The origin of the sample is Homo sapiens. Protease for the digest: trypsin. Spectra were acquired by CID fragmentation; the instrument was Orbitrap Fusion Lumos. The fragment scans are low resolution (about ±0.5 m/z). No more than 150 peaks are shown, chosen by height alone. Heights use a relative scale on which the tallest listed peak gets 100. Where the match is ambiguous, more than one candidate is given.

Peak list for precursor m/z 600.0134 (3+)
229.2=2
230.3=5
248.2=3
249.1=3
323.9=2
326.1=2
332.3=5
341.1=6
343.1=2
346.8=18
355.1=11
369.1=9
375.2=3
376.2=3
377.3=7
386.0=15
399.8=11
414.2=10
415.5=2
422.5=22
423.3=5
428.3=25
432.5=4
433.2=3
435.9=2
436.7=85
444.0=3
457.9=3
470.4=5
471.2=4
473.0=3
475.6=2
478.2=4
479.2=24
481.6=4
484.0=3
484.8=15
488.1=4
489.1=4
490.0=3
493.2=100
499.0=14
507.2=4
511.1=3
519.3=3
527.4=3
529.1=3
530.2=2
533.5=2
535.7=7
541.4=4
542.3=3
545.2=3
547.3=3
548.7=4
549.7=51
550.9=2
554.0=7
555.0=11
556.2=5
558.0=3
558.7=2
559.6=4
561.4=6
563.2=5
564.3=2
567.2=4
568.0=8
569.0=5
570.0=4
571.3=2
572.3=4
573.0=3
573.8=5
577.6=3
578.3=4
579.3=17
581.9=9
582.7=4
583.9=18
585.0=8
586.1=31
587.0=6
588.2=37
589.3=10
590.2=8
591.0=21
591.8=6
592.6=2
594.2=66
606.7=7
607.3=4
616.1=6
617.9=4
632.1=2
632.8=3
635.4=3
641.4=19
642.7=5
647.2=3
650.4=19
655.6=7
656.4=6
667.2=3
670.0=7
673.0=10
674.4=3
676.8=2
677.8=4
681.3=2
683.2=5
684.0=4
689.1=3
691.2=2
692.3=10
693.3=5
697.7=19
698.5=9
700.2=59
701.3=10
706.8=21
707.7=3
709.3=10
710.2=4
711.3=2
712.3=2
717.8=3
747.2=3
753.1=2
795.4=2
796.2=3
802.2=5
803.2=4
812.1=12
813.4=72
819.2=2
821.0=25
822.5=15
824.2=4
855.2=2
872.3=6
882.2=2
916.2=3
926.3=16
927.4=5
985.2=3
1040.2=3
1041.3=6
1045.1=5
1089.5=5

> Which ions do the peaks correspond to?
y4 (499.0), y5 (586.1), y6 (700.2), y7 (813.4), y8 (926.3), y9 (1089.5), b3 (572.3), b4 (709.3), b4^2 (355.1), b5 (872.3), b5^2 (436.7), b6^2 (493.2), b7^2 (549.7), b9^2 (650.4), y3-17 (369.1), y3 or b1 (386.0), b10-18^2 or y12-18^2 (697.7), y12^2 or b10^2 (706.8), prec-18^3 (594.2), y5+i (587.0), y6+i (701.3), b4+i (710.2), y8+i (927.4)

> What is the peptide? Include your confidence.
[+229.1629]-RVSHYIINSLPNR
Match probability: 99%